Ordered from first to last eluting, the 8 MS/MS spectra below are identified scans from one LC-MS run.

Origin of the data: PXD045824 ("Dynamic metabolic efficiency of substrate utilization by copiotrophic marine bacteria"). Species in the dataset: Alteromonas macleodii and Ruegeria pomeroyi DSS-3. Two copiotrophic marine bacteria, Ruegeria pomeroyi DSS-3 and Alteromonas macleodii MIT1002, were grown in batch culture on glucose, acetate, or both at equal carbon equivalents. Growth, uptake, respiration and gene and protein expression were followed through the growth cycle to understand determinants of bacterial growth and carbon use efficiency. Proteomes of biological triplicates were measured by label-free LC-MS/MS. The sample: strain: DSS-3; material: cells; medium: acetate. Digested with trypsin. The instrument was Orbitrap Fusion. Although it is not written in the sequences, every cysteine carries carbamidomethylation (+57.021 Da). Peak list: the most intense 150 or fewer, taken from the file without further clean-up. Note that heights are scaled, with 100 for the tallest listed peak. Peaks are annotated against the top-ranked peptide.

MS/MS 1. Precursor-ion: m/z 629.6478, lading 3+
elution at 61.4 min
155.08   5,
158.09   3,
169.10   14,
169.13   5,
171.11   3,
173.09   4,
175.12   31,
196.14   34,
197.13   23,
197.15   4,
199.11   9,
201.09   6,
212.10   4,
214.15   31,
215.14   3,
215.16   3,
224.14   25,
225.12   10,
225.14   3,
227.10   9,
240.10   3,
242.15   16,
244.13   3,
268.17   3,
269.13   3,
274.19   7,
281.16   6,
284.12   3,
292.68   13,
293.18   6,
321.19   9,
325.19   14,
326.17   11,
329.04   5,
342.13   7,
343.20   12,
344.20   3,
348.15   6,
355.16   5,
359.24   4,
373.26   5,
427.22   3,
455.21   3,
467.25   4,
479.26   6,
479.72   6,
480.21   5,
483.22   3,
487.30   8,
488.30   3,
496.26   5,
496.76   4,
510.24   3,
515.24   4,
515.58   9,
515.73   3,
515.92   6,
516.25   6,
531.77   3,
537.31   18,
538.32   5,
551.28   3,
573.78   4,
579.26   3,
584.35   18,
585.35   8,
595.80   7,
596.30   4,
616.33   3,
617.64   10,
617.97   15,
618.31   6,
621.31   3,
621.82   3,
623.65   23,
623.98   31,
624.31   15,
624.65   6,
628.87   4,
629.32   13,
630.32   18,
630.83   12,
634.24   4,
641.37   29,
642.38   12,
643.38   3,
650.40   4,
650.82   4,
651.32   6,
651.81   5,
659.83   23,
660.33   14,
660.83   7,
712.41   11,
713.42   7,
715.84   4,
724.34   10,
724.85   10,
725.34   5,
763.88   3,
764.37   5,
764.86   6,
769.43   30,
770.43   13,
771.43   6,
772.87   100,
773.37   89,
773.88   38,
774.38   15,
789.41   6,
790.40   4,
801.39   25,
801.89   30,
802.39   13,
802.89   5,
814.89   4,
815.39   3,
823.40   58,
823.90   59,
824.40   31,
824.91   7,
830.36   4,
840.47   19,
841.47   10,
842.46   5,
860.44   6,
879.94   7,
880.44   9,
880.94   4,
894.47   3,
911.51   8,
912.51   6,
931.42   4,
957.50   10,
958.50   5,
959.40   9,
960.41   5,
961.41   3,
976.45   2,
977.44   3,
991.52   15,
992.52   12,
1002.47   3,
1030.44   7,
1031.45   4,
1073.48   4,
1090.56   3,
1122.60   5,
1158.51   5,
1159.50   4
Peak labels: 155.08 = int GP, 158.09 = y1-NH3, 171.11 = int TP-CO, 175.12 = y1, 197.13 = int LT-H2O, 199.11 = int TP, 212.10 = int PN, 214.15 = a2, 215.14 = int LT, 215.16 = a2 iso1, 224.14 = b2-H2O, 225.12 = b2-NH3, 225.14 = b2-H2O iso1, 227.10 = int PE, 242.15 = b2, 269.13 = int GPN, 274.19 = y2, 292.68 = y5^2, 293.18 = y5^2 iso1, 321.19 = y6^2, 325.19 = b3-H2O, 326.17 = b3-NH3, 343.20 = b3, 344.20 = b3 iso1, 355.16 = int PEQ, 373.26 = y3, 483.22 = int PEQQ, 487.30 = y4, 488.30 = y4 iso1, 515.58 = y15^3, 515.92 = y15^3 iso1, 516.25 = y15^3 iso2, 531.77 = y11^2, 584.35 = y5, 585.35 = y5 iso1, 595.80 = y12^2, 596.30 = y12^2 iso1, 623.65 = parent-H2O^3, 623.98 = parent-NH3^3, 624.31 = parent-NH3^3 iso1, 624.65 = parent-NH3^3 iso2, 634.24 = int PEQQE[+21.9819], 641.37 = y6, 642.38 = y6 iso1, 643.38 = y6 iso2, 650.82 = y13-H2O^2, 651.32 = y13-NH3^2, 659.83 = y13^2, 660.33 = y13^2 iso1, 660.83 = y13^2 iso2, 712.41 = y7, 713.42 = y7 iso1, 715.84 = y14-NH3^2, 724.34 = y14^2, 724.85 = y14^2 iso1, 764.37 = y15-NH3^2, 769.43 = y8, 770.43 = y8 iso1, 771.43 = y8 iso2, 772.87 = y15^2, 773.37 = y15^2 iso1, 773.88 = y15^2 iso2, 774.38 = y15^2 iso3, 814.89 = y16-NH3^2, 815.39 = y16-NH3^2 iso1, 823.40 = y16^2, 823.90 = y16^2 iso1, 824.40 = y16^2 iso2, 824.91 = y16^2 iso3, 840.47 = y9, 841.47 = y9 iso1, 879.94 = y17^2, 880.44 = y17^2 iso1, 880.94 = y17^2 iso2, 911.51 = y10, 912.51 = y10 iso1, 959.40 = b8-NH3, 960.41 = b8-NH3 iso1, 961.41 = b8-NH3 iso2, 1030.44 = b9-NH3, 1158.51 = b11-NH3, 1159.50 = b11-NH3 iso1
Top hit: QLTPEQQEAAGAGPNVVR with a sodium ion in place of a proton (+21.982 Da) (unlocalised) - 0.90

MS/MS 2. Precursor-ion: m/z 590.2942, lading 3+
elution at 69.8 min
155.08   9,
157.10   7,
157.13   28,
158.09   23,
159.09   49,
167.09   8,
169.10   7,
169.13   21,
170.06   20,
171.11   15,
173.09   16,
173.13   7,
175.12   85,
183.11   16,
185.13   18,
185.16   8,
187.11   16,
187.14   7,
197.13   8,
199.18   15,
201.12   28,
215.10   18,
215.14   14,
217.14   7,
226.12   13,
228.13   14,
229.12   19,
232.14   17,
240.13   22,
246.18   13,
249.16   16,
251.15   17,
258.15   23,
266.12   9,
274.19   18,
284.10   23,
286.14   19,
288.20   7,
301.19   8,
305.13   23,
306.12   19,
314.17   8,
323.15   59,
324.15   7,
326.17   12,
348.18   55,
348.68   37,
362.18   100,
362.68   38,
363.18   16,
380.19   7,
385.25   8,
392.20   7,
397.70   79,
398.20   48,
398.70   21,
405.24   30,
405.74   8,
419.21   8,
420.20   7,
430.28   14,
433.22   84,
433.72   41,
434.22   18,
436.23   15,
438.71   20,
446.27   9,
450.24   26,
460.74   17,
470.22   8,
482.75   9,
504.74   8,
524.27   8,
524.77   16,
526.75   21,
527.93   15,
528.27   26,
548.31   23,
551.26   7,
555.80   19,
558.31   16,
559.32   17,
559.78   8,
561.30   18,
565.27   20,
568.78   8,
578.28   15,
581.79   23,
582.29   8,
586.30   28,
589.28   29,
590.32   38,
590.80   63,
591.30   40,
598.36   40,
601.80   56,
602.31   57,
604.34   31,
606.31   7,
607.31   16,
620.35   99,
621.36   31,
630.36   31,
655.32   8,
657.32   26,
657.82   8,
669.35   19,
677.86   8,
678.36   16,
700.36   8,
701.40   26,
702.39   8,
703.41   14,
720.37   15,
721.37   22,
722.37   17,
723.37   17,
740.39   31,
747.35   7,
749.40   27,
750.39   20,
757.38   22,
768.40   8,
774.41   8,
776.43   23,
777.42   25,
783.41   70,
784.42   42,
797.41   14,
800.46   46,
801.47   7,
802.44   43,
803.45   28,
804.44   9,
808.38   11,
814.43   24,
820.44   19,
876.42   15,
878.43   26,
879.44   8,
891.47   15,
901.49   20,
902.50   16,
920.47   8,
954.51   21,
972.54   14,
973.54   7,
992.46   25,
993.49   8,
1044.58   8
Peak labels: 158.09 = a2, 175.12 = y1, 226.12 = int PGA, 232.14 = y2, 266.12 = int AGH, 305.13 = b3-H2O, 306.12 = b3-NH3, 323.15 = b3, 324.15 = b3 iso1, 362.18 = int HLE-H2O, 363.18 = int HLE-H2O iso1, 380.19 = int HLE, 420.20 = int PGAGH, 433.22 = y4-NH3, 434.22 = y4-NH3 iso1, 436.23 = b4, 450.24 = y4, 460.74 = y8^2, 524.77 = y10^2, 527.93 = y15^3, 528.27 = y15^3 iso1, 565.27 = b5, 601.80 = y12^2, 602.31 = y12^2 iso1, 620.35 = y6, 621.36 = y6 iso1, 657.32 = y13-H2O^2, 657.82 = y13-H2O^2 iso1, 783.41 = y7, 784.42 = y7 iso1, 920.47 = y8
Top hit: ANHLEPGAGHYGIFAGR as its M+2 isotope - 0.99
Molecular formula: C79H115N25O22
Calculated monoisotopic mass: 1765.8649 Da
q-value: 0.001

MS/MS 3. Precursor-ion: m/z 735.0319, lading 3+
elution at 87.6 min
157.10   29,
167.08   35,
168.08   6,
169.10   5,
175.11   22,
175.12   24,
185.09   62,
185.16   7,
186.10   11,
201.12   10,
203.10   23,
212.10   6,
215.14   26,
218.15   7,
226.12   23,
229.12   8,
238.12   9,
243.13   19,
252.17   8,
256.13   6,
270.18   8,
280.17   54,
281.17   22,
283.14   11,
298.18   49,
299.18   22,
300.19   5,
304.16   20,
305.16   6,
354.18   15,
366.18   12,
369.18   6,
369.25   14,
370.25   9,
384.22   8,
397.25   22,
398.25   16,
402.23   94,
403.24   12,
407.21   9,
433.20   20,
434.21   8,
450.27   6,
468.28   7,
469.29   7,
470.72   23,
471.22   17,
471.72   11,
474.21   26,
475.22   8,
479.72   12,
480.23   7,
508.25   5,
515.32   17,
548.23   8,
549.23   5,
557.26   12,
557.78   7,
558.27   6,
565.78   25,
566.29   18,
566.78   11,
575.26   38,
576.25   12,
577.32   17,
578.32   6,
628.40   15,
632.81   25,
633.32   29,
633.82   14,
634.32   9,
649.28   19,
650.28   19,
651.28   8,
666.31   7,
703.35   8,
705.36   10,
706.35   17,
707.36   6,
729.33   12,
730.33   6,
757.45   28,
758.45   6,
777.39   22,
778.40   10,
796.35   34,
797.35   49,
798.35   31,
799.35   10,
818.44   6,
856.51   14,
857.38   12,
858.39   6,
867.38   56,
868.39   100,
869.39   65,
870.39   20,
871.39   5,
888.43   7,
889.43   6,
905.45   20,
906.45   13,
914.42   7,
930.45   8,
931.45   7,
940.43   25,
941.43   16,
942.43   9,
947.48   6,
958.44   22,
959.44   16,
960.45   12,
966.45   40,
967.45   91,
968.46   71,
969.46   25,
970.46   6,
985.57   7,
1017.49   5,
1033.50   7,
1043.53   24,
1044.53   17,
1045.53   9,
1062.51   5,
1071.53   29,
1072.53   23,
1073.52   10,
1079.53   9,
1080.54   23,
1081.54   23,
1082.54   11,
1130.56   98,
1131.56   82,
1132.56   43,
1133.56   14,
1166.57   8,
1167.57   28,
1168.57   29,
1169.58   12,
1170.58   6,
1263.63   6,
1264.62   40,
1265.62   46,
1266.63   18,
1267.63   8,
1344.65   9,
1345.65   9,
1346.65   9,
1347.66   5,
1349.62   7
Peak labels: 175.12 = y1, 238.12 = int TPG-H2O, 256.13 = int TPG, 283.14 = int PGQ, 354.18 = int PQQ, 407.21 = y3, 470.72 = b9-H2O^2, 471.22 = b9-H2O^2 iso1, 471.72 = b9-H2O^2 iso2, 474.21 = b4, 475.22 = b4 iso1, 479.72 = b9^2, 480.23 = b9^2 iso1, 508.25 = y9-H2O^2, 565.78 = y10^2, 566.29 = y10^2 iso1, 566.78 = y10^2 iso2, 575.26 = b5, 706.35 = y6, 707.36 = y6 iso1, 729.33 = b7, 730.33 = b7 iso1, 777.39 = y7, 778.40 = y7 iso1, 888.43 = y8-NH3, 889.43 = y8-NH3 iso1, 905.45 = y8, 906.45 = y8 iso1, 930.45 = a9, 931.45 = a9 iso1, 940.43 = b9-H2O, 941.43 = b9-H2O iso1, 942.43 = b9-H2O iso2, 958.44 = b9, 959.44 = b9 iso1, 960.45 = b9 iso2, 1033.50 = y9, 1043.53 = a10, 1044.53 = a10 iso1, 1045.53 = a10 iso2, 1071.53 = b10, 1072.53 = b10 iso1, 1073.52 = b10 iso2, 1130.56 = y10, 1131.56 = y10 iso1, 1132.56 = y10 iso2, 1133.56 = y10 iso3, 1168.57 = b11, 1169.58 = b11 iso1, 1170.58 = b11 iso2
Top hit: RMADTPGQTLPQQAEGLMTR as its M+2 isotope - 0.99
Molecular formula: C90H153N29O31S2
Calculated monoisotopic mass: 2200.0729 Da
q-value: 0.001

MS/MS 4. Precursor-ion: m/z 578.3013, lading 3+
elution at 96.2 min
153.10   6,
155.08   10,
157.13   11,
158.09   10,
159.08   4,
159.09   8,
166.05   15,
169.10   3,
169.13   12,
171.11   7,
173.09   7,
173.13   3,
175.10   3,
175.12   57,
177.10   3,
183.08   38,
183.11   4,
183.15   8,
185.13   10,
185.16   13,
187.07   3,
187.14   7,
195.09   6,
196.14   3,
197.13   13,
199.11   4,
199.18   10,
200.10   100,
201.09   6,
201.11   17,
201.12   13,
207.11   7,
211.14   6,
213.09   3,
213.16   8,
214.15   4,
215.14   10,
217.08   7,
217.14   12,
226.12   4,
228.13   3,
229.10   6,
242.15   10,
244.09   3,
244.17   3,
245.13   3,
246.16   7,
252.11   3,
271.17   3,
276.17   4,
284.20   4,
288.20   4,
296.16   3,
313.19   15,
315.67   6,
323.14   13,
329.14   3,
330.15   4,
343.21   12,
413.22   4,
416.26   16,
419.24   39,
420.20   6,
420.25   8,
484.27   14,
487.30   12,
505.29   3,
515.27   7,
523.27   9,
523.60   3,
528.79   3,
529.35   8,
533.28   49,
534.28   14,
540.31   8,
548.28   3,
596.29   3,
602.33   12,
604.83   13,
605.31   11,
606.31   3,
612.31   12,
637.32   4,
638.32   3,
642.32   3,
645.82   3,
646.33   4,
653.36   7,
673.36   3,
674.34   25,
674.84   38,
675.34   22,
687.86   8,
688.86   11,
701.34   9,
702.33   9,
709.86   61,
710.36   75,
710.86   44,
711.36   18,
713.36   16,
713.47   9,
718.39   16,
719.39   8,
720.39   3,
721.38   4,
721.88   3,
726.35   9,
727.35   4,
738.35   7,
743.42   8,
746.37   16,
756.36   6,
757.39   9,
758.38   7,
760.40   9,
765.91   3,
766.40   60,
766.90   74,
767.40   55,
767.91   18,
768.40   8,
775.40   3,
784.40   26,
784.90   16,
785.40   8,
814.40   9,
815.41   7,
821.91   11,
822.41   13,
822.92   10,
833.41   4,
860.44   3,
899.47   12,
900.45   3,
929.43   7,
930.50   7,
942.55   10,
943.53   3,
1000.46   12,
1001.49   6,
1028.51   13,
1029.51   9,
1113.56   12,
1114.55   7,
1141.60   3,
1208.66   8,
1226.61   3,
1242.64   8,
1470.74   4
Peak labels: 158.09 = y1-NH3, 175.12 = y1, 183.08 = b2-NH3, 200.10 = b2, 201.11 = b2 iso1, 228.13 = int AGV, 242.15 = int IAG, 271.17 = y2-NH3, 288.20 = y2, 296.16 = b3-NH3, 313.19 = b3, 343.21 = int VSR, 419.24 = y3, 420.25 = y3 iso1, 540.31 = b6, 596.29 = y10^2, 605.31 = y5, 606.31 = y5 iso1, 645.82 = y11^2, 646.33 = y11^2 iso1, 674.34 = y12^2, 674.84 = y12^2 iso1, 675.34 = y12^2 iso2, 701.34 = y13-NH3^2, 709.86 = y13^2, 710.36 = y13^2 iso1, 710.86 = y13^2 iso2, 711.36 = y13^2 iso3, 718.39 = y6, 719.39 = y6 iso1, 720.39 = y6 iso2, 757.39 = y14-H2O^2, 766.40 = y14^2, 766.90 = y14^2 iso1, 767.40 = y14^2 iso2, 767.91 = y14^2 iso3, 821.91 = y15-NH3^2, 822.41 = y15-NH3^2 iso1, 822.92 = y15-NH3^2 iso2, 833.41 = y7
Top hit: AQIAGVSRDDIADMLR as its M+2 isotope - 0.99
Molecular formula: C71H123N23O25S
Calculated monoisotopic mass: 1729.8781 Da
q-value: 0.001

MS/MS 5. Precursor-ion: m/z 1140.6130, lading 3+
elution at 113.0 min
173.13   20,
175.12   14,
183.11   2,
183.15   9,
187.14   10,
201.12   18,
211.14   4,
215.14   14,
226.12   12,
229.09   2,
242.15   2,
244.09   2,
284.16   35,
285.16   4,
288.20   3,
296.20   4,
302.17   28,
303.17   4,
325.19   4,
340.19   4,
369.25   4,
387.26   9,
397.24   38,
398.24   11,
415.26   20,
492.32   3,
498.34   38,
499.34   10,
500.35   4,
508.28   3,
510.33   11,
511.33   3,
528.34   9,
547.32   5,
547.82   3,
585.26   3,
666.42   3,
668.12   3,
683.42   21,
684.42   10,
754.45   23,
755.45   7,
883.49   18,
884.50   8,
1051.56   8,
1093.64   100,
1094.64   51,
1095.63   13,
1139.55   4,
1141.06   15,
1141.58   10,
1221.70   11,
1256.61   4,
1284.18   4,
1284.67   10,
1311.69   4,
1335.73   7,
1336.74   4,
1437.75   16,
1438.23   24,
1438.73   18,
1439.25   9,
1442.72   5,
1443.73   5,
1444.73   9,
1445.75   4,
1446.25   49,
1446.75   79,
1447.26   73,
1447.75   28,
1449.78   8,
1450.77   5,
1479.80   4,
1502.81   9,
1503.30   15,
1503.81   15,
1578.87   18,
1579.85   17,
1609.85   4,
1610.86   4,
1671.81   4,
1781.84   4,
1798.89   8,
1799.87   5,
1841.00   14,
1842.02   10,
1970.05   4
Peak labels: 173.13 = a2, 175.12 = y1, 183.11 = b2-H2O, 183.15 = int LP-CO, 187.14 = int TI-CO, 201.12 = b2, 211.14 = int LP, 215.14 = int TI, 226.12 = int PQ, 229.09 = int NN, 244.09 = int EN, 284.16 = b3-H2O, 285.16 = b3-H2O iso1, 288.20 = y2, 302.17 = b3, 303.17 = b3 iso1, 325.19 = int PQV, 340.19 = int PIE, 387.26 = a4, 397.24 = b4-H2O, 398.24 = b4-H2O iso1, 415.26 = b4, 498.34 = y4, 499.34 = y4 iso1, 500.35 = a5, 510.33 = b5-H2O, 511.33 = b5-H2O iso1, 528.34 = b5, 547.32 = y10^2, 547.82 = y10^2 iso1, 683.42 = y6, 684.42 = y6 iso1, 754.45 = y7, 755.45 = y7 iso1, 883.49 = y8, 884.50 = y8 iso1, 1093.64 = y10, 1094.64 = y10 iso1, 1221.70 = y11, 1284.18 = y23^2, 1335.73 = y12, 1336.74 = y12 iso1, 1437.75 = y26-NH3^2, 1446.25 = y26^2, 1446.75 = y26^2 iso1, 1447.26 = y26^2 iso2, 1447.75 = y26^2 iso3, 1449.78 = y13, 1479.80 = b14, 1502.81 = y27^2, 1503.30 = y27^2 iso1, 1503.81 = y27^2 iso2, 1578.87 = b15, 1609.85 = y29^2, 1841.00 = b17, 1842.02 = b17 iso1, 1970.05 = b18
Top hit: TVTILPQVGGRVEEVYVENNQPIEAGQPILR as its M+1 isotope - 0.99
Molecular formula: C151H248N42O48
Calculated monoisotopic mass: 3417.8256 Da
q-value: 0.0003

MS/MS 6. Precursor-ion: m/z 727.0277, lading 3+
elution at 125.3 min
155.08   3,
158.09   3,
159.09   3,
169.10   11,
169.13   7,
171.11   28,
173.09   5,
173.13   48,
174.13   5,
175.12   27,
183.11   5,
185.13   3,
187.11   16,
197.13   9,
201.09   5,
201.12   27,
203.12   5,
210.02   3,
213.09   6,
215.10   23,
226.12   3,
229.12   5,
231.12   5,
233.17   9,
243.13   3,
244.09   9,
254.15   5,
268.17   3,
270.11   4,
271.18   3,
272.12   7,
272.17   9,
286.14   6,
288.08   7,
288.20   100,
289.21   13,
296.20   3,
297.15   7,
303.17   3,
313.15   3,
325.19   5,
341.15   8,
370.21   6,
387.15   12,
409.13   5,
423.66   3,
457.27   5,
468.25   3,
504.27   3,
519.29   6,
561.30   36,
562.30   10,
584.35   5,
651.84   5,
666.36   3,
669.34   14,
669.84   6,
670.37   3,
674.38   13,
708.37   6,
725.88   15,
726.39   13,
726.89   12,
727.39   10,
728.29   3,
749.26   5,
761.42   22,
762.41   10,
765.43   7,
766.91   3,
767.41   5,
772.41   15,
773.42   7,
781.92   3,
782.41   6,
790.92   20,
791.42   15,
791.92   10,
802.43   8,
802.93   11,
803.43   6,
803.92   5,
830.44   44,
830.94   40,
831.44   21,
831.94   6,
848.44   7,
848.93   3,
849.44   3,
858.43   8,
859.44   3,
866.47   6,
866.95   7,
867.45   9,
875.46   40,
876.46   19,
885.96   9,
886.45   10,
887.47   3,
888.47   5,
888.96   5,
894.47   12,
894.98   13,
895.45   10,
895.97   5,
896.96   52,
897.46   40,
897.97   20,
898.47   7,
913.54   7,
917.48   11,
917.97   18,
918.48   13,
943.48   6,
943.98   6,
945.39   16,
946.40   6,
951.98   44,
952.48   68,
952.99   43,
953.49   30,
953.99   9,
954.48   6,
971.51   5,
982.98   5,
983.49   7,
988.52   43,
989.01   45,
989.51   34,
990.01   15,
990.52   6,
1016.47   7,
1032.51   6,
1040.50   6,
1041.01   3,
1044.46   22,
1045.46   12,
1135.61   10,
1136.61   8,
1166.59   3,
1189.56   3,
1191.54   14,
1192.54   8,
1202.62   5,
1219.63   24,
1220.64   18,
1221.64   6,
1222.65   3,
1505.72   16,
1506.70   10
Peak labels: 158.09 = y1-NH3, 175.12 = y1, 187.11 = a2, 215.10 = b2, 226.12 = int GAP, 268.17 = int APV, 271.18 = y2-NH3, 272.12 = b3, 288.08 = int DGD, 288.20 = y2, 289.21 = y2 iso1, 296.20 = int PVV, 325.19 = int GAPV, 387.15 = b4, 504.27 = y4, 561.30 = y5, 562.30 = y5 iso1, 674.38 = y6, 749.26 = b8, 761.42 = y7, 762.41 = y7 iso1, 848.44 = y16^2, 858.43 = y8-NH3, 859.44 = y8-NH3 iso1, 875.46 = y8, 876.46 = y8 iso1, 896.96 = y17^2, 897.46 = y17^2 iso1, 897.97 = y17^2 iso2, 898.47 = y17^2 iso3, 945.39 = b10, 971.51 = y9-NH3, 982.98 = y19^2, 983.49 = y19^2 iso1, 1040.50 = y20^2, 1044.46 = b11, 1045.46 = b11 iso1, 1135.61 = y10, 1136.61 = y10 iso1, 1191.54 = b12, 1192.54 = b12 iso1
Top hit: VDGDPDGAPVVFINSLGTDLR and a sodium ion in place of a proton (+21.982 Da), position not fixed by the fragments - 0.90

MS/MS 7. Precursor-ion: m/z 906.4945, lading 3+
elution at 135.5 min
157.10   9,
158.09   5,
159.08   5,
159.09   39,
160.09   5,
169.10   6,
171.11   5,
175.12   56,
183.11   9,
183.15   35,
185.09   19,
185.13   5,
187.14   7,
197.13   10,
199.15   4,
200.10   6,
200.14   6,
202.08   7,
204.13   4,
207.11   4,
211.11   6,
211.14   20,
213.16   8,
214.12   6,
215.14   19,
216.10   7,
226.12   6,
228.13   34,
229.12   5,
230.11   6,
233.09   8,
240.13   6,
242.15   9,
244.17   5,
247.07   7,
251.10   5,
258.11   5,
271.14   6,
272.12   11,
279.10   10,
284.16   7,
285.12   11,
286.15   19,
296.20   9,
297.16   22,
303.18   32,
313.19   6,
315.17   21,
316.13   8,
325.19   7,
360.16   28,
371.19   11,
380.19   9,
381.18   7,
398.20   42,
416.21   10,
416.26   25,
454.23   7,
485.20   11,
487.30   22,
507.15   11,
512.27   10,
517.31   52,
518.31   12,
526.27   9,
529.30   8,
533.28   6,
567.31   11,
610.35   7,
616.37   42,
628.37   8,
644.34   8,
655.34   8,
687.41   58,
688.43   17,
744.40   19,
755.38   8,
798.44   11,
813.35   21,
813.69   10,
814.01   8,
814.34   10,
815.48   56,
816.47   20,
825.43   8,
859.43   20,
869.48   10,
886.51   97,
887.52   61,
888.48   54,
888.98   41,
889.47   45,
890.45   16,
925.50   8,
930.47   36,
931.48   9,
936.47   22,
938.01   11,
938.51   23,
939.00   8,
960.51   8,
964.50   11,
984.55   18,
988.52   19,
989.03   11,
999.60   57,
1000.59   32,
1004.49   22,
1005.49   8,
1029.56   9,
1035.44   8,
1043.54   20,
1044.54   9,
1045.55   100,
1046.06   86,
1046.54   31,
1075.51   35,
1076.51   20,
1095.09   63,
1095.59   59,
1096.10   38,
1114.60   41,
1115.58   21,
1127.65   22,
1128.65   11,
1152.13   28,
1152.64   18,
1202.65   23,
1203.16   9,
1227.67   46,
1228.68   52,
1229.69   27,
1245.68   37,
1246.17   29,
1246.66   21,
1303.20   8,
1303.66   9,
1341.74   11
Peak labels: 158.09 = y1-NH3, 159.09 = immonium W, 160.09 = immonium W iso1, 171.11 = int AV, 175.12 = y1, 183.15 = int PL-CO, 185.13 = int LA, 187.14 = int TL-CO, 197.13 = int VP, 200.10 = int AQ, 200.14 = a2, 202.08 = int NS, 211.11 = b2-NH3, 211.14 = int PL, 213.16 = int LV, 214.12 = int VN, 215.14 = int TL, 216.10 = int NT, 228.13 = b2, 230.11 = int TQ, 242.15 = int QL, 271.14 = int AQA, 286.15 = y2-NH3, 297.16 = b3-H2O, 303.18 = y2, 313.19 = int QLA, 315.17 = b3, 398.20 = b4-H2O, 416.21 = b4, 416.26 = y3, 512.27 = b5-NH3, 517.31 = y4, 518.31 = y4 iso1, 529.30 = b5, 610.35 = b6-H2O, 616.37 = y5, 628.37 = b6, 687.41 = y6, 798.44 = y7-NH3, 815.48 = y7, 816.47 = y7 iso1, 869.48 = y8-NH3, 886.51 = y8, 887.52 = y8 iso1, 888.48 = y15^2, 888.98 = y15^2 iso1, 925.50 = b9-NH3, 938.01 = y16^2, 938.51 = y16^2 iso1, 988.52 = y17^2, 989.03 = y17^2 iso1, 999.60 = y9, 1045.55 = y18^2, 1046.06 = y18^2 iso1, 1095.09 = y19^2, 1095.59 = y19^2 iso1, 1096.10 = y19^2 iso2, 1127.65 = y10, 1128.65 = y10 iso1, 1228.68 = y11, 1229.69 = y11 iso1, 1245.68 = y22^2
Top hit: INSTLVNTVPLWETQLAQAVTIQR, carrying a sodium ion in place of a proton (+21.982 Da) at an undetermined site - 0.90

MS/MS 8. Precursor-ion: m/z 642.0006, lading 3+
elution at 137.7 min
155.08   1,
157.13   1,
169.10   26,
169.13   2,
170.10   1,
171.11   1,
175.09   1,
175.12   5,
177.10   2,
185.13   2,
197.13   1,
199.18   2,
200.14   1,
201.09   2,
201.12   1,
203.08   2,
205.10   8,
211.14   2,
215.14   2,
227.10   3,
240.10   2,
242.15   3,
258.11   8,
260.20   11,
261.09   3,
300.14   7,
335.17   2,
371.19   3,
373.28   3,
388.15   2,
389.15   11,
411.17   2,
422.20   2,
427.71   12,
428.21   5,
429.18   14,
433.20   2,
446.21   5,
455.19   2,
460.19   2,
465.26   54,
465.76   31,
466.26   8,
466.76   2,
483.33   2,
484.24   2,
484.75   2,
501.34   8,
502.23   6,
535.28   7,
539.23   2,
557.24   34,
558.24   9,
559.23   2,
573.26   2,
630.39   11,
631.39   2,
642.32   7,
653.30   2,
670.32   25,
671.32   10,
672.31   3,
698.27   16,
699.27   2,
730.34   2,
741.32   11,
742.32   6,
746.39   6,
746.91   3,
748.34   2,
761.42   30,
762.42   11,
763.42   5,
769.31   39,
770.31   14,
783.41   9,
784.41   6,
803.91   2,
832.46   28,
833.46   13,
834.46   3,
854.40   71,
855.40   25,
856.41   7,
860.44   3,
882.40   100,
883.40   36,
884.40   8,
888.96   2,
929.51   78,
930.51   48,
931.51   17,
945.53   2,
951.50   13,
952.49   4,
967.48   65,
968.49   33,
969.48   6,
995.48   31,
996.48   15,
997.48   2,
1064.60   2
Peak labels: 157.13 = int AL-CO, 169.10 = int PA, 171.11 = int GL, 175.09 = int AM-CO, 177.10 = a2, 185.13 = int AL, 203.08 = int AM, 205.10 = b2, 211.14 = int IP, 240.10 = int EQ-H2O, 242.15 = int QI, 258.11 = int EQ, 260.20 = y2, 261.09 = int ME, 300.14 = int PAM, 371.19 = int EQI, 373.28 = y3, 389.15 = int MEQ, 429.18 = int PAME, 433.20 = b4, 465.26 = y8^2, 465.76 = y8^2 iso1, 466.26 = y8^2 iso2, 466.76 = y8^2 iso3, 483.33 = y4-H2O, 501.34 = y4, 502.23 = int MEQI, 557.24 = int PAMEQ, 558.24 = int PAMEQ iso1, 630.39 = y5, 631.39 = y5 iso1, 670.32 = int PAMEQI, 671.32 = int PAMEQI iso1, 698.27 = b7, 699.27 = b7 iso1, 741.32 = a8, 742.32 = a8 iso1, 746.39 = y14^2, 761.42 = y6, 762.42 = y6 iso1, 769.31 = b8, 770.31 = b8 iso1, 803.91 = y15^2, 832.46 = y7, 833.46 = y7 iso1, 854.40 = a9, 855.40 = a9 iso1, 856.41 = a9 iso2, 882.40 = b9, 883.40 = b9 iso1, 884.40 = b9 iso2, 888.96 = y17^2, 929.51 = y8, 930.51 = y8 iso1, 931.51 = y8 iso2, 967.48 = a10, 968.49 = a10 iso1, 969.48 = a10 iso2, 995.48 = b10, 996.48 = b10 iso1, 997.48 = b10 iso2
Top hit: FGLDGGEALIPAMEQIIK, carrying a sodium ion in place of a proton (+21.982 Da) at an undetermined site - 0.90